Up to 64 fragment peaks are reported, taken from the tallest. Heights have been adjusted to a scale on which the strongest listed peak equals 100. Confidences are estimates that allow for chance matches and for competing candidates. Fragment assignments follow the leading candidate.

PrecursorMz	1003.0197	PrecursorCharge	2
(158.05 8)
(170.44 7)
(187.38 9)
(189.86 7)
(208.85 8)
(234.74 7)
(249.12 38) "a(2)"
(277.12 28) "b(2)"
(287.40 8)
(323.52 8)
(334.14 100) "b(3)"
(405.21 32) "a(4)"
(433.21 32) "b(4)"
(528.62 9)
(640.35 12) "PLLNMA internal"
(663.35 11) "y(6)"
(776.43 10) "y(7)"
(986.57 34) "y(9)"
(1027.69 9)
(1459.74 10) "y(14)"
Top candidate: (+26.02)-SYGVLGDTAEPLLNMAISK, probability 40%
Observed mass: 2004.025 Da

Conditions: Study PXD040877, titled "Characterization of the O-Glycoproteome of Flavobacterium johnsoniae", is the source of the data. In terms of species, the sample is from Flavobacterium johnsoniae UW101. Conditions of this sample: strain: UW101; extract: SDS-PAGE gel bands, trypsin digest. Proteins were subjected to digestion with trypsin. MS used: Orbitrap Fusion Lumos.